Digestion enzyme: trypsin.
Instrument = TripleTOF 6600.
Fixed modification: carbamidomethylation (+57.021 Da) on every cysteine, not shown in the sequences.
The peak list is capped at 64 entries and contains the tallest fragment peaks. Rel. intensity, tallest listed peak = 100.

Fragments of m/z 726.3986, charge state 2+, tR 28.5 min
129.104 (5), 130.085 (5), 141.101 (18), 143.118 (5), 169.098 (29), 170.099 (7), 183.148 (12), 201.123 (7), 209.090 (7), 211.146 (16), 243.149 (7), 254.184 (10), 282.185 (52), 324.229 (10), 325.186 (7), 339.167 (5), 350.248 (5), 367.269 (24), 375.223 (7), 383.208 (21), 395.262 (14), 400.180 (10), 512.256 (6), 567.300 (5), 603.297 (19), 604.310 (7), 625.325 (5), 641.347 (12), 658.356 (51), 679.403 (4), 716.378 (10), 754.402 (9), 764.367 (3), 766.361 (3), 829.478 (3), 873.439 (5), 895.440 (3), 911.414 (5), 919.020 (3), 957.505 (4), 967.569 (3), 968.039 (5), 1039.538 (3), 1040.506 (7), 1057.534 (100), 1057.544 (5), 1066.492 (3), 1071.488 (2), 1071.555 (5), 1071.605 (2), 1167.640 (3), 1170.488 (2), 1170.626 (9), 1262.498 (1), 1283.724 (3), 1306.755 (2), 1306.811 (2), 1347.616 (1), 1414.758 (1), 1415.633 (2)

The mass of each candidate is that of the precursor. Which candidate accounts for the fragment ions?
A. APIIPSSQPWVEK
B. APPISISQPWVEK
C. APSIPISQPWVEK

A, sequence APIIPSSQPWVEK. Compare the matched b and y ions: 9 for A, 5 for B and 5 for C.

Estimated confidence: high
What each peak is: 129.104 = y1-H2O+; 130.085 = y1-NH3+; 141.101 = a2+; 169.098 = b2+; 183.148 = internal PI-CO; 211.146 = internal PI; 254.184 = a3+; 282.185 = b3+; 324.229 = internal PII; 367.269 = a4+; 375.223 = y3+; 383.208 = internal PWV; 395.262 = b4+; 658.356 = y5+; 873.439 = y7+; 1039.538 = y9-H2O+; 1040.506 = y9-NH3+; 1057.534 = y9+; 1170.626 = y10+; 1283.724 = y11+